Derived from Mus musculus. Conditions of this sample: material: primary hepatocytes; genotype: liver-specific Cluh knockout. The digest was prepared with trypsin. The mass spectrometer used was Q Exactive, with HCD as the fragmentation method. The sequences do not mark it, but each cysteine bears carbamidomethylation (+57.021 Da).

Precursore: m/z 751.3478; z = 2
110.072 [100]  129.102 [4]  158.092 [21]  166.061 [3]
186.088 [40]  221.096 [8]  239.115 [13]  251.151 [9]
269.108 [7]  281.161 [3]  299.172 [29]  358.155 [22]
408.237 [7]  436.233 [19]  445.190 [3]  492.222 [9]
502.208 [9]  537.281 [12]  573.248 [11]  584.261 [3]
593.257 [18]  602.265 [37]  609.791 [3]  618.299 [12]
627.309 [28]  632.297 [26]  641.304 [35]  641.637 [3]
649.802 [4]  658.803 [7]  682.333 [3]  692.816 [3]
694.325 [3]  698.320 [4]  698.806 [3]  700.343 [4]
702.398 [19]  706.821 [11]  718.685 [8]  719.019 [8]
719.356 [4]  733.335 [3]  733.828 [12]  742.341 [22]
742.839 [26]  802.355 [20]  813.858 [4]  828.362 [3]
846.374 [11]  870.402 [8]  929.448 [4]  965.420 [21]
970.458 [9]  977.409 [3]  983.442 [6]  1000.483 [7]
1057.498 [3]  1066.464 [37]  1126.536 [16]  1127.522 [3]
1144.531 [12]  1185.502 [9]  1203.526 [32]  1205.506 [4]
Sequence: NAIHTYTQAGSHMA
Estimated probability: 0.99
Precursor error: +2.1 ppm; Bonds covered: 12 of 13; From protein: Catalase (Cat, P24270); Location: 507-520; Neutral mass: 1500.681 Da; Termini: one end was not made by the enzyme; Order taken from the database: T7-Q8
Marked peaks:
H immonium 110.072
a2+ 158.092
b2+ 186.088
y2+ 221.096
internal HT 239.115
internal IH 251.151
internal HM 269.108
b3-H2O+ 281.161
b3+ 299.172
y3+ 358.155
a4+ 408.237
b4+ 436.233
y4+ 445.190
y5+ 502.208
b5+ 537.281
y6+ 573.248
y11-H2O++ 593.257
y11++ 602.265
b12-H2O++ 632.297
b12++ 641.304
y12-H2O++ 649.802
y12++ 658.803
b6-H2O+ 682.333
y13++ 694.325
b13-NH3++ 698.320
b6+ 700.343
b13++ 706.821
parent-H2O++ 742.341
parent-NH3++ 742.839
y8+ 802.355
b8+ 929.448
y9+ 965.420
b9+ 1000.483
b10+ 1057.498
y10+ 1066.464
b11-H2O+ 1126.536
b11-NH3+ 1127.522
b11+ 1144.531
y11-H2O+ 1185.502
y11+ 1203.526